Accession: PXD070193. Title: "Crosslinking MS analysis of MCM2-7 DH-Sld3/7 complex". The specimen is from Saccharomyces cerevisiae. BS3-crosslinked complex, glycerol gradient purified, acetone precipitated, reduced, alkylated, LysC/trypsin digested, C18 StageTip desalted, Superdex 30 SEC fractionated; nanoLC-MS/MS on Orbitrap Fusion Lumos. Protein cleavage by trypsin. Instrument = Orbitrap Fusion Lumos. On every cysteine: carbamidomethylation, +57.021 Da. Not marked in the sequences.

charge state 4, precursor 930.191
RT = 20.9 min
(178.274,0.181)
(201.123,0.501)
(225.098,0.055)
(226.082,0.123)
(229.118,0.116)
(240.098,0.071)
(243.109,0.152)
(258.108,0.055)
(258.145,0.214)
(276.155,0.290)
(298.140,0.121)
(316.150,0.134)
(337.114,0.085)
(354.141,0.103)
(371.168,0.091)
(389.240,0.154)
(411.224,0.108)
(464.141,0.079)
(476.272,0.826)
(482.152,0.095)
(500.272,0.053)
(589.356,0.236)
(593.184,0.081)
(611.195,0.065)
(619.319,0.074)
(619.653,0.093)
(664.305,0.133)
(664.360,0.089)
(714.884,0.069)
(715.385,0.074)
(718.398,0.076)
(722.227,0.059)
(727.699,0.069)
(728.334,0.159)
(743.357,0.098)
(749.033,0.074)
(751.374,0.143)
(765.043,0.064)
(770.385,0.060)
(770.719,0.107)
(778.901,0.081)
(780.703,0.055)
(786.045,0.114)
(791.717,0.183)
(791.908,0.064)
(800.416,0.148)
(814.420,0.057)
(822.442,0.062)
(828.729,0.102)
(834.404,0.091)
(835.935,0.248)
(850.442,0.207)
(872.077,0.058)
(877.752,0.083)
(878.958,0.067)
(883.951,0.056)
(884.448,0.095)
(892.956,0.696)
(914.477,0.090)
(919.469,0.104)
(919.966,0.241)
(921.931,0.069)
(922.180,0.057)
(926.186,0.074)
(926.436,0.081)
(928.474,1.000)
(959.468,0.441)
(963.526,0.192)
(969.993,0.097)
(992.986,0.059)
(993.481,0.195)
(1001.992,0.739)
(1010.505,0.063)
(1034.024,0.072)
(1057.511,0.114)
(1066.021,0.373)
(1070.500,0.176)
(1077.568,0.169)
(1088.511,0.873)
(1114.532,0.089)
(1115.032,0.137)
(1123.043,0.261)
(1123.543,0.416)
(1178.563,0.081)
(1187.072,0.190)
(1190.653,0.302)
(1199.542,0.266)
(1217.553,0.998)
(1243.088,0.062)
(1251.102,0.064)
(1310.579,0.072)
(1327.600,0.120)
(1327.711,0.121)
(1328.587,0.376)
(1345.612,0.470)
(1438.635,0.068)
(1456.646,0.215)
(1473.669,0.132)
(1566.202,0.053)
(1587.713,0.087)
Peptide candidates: {"DISIANHVINIHTGNANAM[Oxidation]QNQQEEN[Ammonia-loss]GSEISIEK": "likely"}
Peak annotations:
201.123 a2
229.118 b2
240.098 QE-18 internal
243.109 QN internal
258.108 QE internal
258.145 y2-18
276.155 y2
298.140 b3-18
316.150 b3
371.168 QNQ internal
389.240 y3
411.224 b4-18
476.272 y4
500.272 b5
589.356 y5
619.319 b18^3
619.653 b18^3 iso1
664.305 y12-18^2
664.360 b12^2
714.884 b13^2
715.385 b13^2 iso1
718.398 y6
728.334 y13-18^2
749.033 b21^3
751.374 b7
791.717 b22^3
791.908 b15-17^2
800.416 b15^2
822.442 a8
834.404 b23^3
835.935 b16^2
850.442 b8
883.951 b17-18^2
884.448 b17-17^2
892.956 b17^2
919.469 b18-18^2
919.966 b18-17^2
928.474 b18^2
959.468 y9
963.526 b9
992.986 b19-18^2
993.481 b19-17^2
1001.992 b19^2
1057.511 b20-17^2
1066.021 b20^2
1070.500 y10-18
1077.568 b10
1088.511 y10
1114.532 b21-17^2
1115.032 b21-17^2 iso1
1123.043 b21^2
1123.543 b21^2 iso1
1178.563 b22-17^2
1187.072 b22^2
1190.653 b11
1199.542 y11-18
1217.553 y11
1251.102 b23^2
1327.600 y12-18
1327.711 b12
1328.587 y12-17
1345.612 y12
1456.646 y13-17
1473.669 y13
1587.713 y14